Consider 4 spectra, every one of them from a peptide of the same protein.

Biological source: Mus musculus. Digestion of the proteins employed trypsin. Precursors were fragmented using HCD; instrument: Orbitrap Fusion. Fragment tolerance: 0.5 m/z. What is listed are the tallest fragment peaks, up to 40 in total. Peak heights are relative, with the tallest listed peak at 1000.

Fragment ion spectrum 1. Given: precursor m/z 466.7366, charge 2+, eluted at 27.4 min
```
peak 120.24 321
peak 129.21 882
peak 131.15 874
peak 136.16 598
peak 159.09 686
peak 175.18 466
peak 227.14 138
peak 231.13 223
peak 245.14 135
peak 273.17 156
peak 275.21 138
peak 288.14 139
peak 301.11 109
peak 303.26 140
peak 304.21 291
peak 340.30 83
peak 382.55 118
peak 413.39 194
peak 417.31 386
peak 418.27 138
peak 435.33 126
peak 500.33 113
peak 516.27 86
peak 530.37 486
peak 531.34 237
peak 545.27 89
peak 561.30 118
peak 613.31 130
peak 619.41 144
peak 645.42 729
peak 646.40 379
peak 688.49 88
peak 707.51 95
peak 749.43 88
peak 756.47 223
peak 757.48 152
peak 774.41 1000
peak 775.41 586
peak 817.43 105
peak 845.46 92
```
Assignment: SAEDLLER
Match probability: 0.99
Ions assigned:
131.15	a2
159.09	b2
175.18	y1
288.14	b3
304.21	y2
417.31	y3
418.27	y3 isotope
516.27	b5
530.37	y4
645.42	y5
646.40	y5 isotope
756.47	y6-H2O
774.41	y6
775.41	y6 isotope
845.46	y7

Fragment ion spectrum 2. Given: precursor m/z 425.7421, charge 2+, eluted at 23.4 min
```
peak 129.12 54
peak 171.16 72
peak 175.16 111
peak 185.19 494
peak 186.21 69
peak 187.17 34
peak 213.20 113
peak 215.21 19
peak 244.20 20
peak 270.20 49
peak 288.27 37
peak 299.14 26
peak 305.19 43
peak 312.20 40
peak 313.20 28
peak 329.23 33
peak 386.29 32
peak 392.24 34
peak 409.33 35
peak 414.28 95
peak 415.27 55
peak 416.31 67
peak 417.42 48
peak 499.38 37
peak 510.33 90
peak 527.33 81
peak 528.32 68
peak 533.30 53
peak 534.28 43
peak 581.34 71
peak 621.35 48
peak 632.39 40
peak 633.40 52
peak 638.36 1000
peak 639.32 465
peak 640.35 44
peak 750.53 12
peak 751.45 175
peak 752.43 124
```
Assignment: VLGATSFR
Match probability: 0.99
Ions assigned:
175.16	y1
185.19	a2
213.20	b2
270.20	b3
305.19	y2-NH3
392.24	y3-NH3
409.33	y3
414.28	a5
510.33	y4
581.34	y5
621.35	y6-NH3
638.36	y6
639.32	y6 isotope
751.45	y7

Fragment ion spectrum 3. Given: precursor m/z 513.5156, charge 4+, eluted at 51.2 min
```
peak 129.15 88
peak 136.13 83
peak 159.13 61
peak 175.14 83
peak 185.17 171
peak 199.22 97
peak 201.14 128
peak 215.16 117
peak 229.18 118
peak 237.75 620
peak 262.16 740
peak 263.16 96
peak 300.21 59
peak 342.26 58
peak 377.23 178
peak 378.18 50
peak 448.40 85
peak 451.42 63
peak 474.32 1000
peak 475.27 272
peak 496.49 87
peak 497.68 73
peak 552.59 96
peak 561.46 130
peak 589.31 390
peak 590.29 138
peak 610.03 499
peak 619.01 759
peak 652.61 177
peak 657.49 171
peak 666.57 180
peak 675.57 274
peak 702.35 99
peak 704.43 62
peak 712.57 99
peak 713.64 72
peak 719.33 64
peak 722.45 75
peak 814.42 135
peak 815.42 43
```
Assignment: EIVHQDKSLADILDPDSR
Match probability: 0.99
Ions assigned:
175.14	y1
215.16	a2
237.75	y4²⁺
262.16	y2
342.26	b3
377.23	y3
378.18	y3 isotope
474.32	y4
475.27	y4 isotope
561.46	b10²⁺
589.31	y5
610.03	b11-H2O²⁺
619.01	b11²⁺
666.57	b12-H2O²⁺
675.57	b12²⁺
702.35	y6
704.43	b6-H2O
722.45	b6

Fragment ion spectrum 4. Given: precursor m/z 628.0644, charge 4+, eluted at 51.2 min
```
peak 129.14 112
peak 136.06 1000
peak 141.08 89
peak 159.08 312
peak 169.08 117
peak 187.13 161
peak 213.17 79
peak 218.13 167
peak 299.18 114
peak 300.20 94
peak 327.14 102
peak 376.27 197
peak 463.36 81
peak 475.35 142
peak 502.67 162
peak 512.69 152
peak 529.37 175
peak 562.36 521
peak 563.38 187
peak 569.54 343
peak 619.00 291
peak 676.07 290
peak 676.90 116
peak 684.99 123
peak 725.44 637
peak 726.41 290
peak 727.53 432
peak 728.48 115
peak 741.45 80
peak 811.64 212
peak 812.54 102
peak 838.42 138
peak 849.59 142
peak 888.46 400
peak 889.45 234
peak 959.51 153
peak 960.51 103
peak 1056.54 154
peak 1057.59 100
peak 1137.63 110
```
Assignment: ASDHKEAVSVLVNCPAYYSVSAAK
Match probability: 0.99
Ions assigned:
129.14	y1-H2O
136.06	imm(Y)
141.08	b2-H2O
159.08	b2
218.13	y2
376.27	y4
463.36	b9²⁺
475.35	y5
512.69	b10²⁺
562.36	y6
563.38	y6 isotope
569.54	b11²⁺
619.00	b12²⁺
676.07	b13²⁺
725.44	y7
726.41	y7 isotope
727.53	b14²⁺
741.45	b21³⁺
811.64	b16²⁺
838.42	b8
888.46	y8
889.45	y8 isotope
959.51	y9
960.51	y9 isotope
1056.54	y10
1057.59	y10 isotope
1137.63	b11

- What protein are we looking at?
  Protein Shroom3 (Shroom3, Q9QXN0).